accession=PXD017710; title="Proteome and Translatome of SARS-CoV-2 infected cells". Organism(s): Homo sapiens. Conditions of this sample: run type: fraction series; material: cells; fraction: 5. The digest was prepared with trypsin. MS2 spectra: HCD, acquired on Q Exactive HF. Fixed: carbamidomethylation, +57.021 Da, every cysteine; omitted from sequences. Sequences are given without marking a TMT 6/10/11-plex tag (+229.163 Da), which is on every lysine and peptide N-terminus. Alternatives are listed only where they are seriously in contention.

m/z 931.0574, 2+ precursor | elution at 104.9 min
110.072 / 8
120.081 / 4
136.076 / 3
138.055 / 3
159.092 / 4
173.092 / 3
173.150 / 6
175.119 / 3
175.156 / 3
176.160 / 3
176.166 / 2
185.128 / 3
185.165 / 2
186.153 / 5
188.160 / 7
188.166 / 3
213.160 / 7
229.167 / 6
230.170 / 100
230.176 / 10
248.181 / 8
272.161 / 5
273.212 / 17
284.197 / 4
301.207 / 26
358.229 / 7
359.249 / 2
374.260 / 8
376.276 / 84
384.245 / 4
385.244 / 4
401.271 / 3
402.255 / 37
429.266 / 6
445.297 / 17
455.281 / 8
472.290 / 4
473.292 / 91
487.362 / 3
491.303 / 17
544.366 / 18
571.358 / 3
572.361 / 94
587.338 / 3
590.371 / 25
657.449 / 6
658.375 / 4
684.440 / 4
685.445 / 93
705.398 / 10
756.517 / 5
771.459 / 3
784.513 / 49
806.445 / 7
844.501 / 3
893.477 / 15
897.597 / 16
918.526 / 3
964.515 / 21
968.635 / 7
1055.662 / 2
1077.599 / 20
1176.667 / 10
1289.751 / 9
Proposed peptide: ATAVLVIASTDVDK [99%]
PTMs: only the fixed ones; Chemical formula: C77[13C]8H147N17[15N]2O26; Share of listed intensity explained: 87%; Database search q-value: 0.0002; From protein: Eukaryotic translation initiation factor 2A (EIF2A, Q9BY44); Location: 232-245; Neutral mass: 1860.100 Da
Assigned peaks: cleaved tag (230.170); b4 (572.361); b5 (685.445); b3 (473.292); y1 (376.276); b6 (784.513); b2 (402.255); b1 (301.207); y3 (590.371); y7 (964.515); y8 (1077.599); a4 (544.366); y2 (491.303); a3 (445.297); a1 (273.212); b7 (897.597); y6 (893.477); y4 (705.398); y9 (1176.667); y10 (1289.751); a2 (374.260); b3-H2O (455.281); b8 (968.635); y5 (806.445); int(VL) (213.160); a5 (657.449); a6 (756.517); int(TAV) (272.161); int(AVL) (284.197); int(TAVL) (385.244); b2-H2O (384.245); int(TA) (173.092); int(IA) (185.128); b9 (1055.662); int(VL-CO) (185.165); y1-NH3 (359.249)